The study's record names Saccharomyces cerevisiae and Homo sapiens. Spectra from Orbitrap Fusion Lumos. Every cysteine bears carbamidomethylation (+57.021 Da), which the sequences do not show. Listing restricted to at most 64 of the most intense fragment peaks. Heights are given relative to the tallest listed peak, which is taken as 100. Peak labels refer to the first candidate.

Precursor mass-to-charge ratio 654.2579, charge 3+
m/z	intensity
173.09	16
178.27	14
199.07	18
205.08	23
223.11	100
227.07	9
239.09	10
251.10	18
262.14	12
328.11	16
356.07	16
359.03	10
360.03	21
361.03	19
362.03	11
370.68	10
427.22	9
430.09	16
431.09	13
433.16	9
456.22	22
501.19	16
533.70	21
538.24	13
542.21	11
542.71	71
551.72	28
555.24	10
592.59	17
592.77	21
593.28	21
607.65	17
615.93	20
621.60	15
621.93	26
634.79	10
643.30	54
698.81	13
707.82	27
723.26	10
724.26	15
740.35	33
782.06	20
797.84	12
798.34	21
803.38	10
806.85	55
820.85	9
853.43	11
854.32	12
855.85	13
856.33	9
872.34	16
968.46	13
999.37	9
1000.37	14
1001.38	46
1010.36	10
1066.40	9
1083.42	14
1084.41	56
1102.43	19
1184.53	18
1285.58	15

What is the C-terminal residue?
Residue: lysine (K).

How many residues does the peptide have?
It contains 16 residues.

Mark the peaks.
- a2, 223.11
- b2, 251.10
- y2, 262.14
- y6^2, 370.68
- y7^2, 427.22
- internal TSED, 433.16
- y4, 456.22
- y10^2, 592.77
- y5, 593.28
- precursor-H3PO4^3, 621.60
- precursor-H3PO4^3 iso1, 621.93
- y11^2, 643.30
- y12-H2O^2, 698.81
- y12^2, 707.82
- y6, 740.35
- y14-H3PO4^2, 806.85
- y7, 853.43
- y8, 968.46
- b9-H3PO4, 1010.36
- y10, 1184.53
- y11, 1285.58

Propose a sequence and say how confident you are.
  SYS[Phospho]EETSEDIFHGHDK, probability 0.98